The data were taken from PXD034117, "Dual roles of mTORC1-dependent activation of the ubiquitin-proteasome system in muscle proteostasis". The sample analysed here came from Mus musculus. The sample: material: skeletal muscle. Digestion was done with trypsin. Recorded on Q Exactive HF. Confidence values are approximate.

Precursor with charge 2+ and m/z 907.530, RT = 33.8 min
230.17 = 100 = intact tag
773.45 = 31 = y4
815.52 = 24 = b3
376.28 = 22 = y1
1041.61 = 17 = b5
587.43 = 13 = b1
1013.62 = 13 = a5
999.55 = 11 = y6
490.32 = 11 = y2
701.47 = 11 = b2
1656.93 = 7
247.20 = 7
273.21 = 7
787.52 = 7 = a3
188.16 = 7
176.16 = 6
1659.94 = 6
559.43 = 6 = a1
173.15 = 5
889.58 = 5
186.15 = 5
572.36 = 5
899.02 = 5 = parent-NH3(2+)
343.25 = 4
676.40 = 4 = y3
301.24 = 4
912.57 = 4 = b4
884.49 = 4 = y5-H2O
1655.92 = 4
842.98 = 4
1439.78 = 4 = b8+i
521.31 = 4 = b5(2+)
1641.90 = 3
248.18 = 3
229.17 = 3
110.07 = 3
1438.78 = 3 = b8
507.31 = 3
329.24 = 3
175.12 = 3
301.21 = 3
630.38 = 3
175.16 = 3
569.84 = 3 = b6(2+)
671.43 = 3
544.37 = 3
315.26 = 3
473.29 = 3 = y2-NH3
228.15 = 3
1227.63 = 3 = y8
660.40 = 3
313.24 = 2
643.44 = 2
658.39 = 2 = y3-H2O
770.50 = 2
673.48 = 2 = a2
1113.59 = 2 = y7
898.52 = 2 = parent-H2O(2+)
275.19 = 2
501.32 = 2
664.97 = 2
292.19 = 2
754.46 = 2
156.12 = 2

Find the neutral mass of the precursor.
1813.045 Da, found by subtracting 1.00728 from the m/z and multiplying the difference by 2.

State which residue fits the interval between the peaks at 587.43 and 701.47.
gap=114.04; residue=asparagine (N); residue mass=114.04

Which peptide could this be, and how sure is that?
(tmt)-K(tmt)NNPEPWNK(tmt) (secure, 99%)

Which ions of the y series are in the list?
y1, y2, y3, y4, y6, y7 and y8.

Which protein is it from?
Cytochrome c oxidase subunit NDUFA4 (Ndufa4, Q62425), residues 48 to 56.

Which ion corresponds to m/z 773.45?
m/z 773.45 corresponds to y4, i.e. the last 4 residues (PWNK), charge 1+.